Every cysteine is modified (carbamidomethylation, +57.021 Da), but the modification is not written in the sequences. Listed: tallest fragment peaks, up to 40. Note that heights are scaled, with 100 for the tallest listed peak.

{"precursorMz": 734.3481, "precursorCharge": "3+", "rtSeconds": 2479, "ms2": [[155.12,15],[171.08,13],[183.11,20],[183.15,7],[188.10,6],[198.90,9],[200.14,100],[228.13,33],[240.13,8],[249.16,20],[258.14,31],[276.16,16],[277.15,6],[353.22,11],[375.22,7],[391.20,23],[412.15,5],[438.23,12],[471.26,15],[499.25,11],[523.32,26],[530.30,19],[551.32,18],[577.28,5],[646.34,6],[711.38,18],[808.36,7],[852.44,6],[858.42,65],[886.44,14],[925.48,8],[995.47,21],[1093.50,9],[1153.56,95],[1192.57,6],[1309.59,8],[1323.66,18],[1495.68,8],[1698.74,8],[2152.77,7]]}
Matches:
* NIYLTTGEDAQHPDEQIEK: probable, 90%
Precursor mass error: -2.7 ppm | Intensity explained: 45% | Backbone bonds with an ion: 8 of 18 | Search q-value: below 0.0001 | From protein: MIT domain-containing protein (A0A3Q0KEX9) | Residues: 149-167
Labelled peaks:
mz,ion
276.16,y2+
646.34,y5+
858.42,y7+
995.47,y8+
1309.59,y11+
1495.68,y13+
228.13,b2+
391.20,b3+
258.14,y2-H2O+
200.14,a2+
249.16,int(IY-CO)
277.15,int(IY)

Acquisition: organism=Schistosoma mansoni. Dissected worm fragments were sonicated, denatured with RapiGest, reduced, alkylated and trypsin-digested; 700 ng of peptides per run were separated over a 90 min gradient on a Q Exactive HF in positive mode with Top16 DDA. Recorded for this sample: material: esophageal fragment of adult worm; time: adult, 45 days after mouse infection. Digestion enzyme: trypsin. Spectrometer: Q Exactive HF.